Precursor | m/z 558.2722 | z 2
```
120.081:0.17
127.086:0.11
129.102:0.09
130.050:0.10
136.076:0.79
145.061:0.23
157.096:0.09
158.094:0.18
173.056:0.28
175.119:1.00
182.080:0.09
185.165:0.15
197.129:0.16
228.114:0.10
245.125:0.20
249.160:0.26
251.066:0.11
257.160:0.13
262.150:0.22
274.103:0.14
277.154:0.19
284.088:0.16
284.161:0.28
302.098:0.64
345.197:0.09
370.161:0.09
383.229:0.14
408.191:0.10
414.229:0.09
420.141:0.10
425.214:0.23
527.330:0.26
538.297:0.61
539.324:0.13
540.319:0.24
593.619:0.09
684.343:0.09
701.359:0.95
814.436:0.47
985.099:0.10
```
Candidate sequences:
1. DGELYLYSR: very strong
Calculated monoisotopic mass: 1114.5295 Da | Precursor mass error: +0.3 ppm | Explained intensity: 69% | Protein: Uncharacterized protein (PTSG_10987, F2USD6) | Position in protein: 172-180 | Species: Salpingoeca rosetta
Explained peaks: Y immonium (136.076), a2 (145.061), y1-NH3 (158.094), b2 (173.056), y1 (175.119), y2-NH3 (245.125), int. LY-CO (249.160), y2 (262.150), a3 (274.103), int. LY (277.154), b3-H2O (284.088), b3 (302.098), y3-NH3 (408.191), y3 (425.214), y4 (538.297), y5 (701.359), y6 (814.436)

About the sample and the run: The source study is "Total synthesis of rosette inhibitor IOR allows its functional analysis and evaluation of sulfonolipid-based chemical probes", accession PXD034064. Enzyme: trypsin.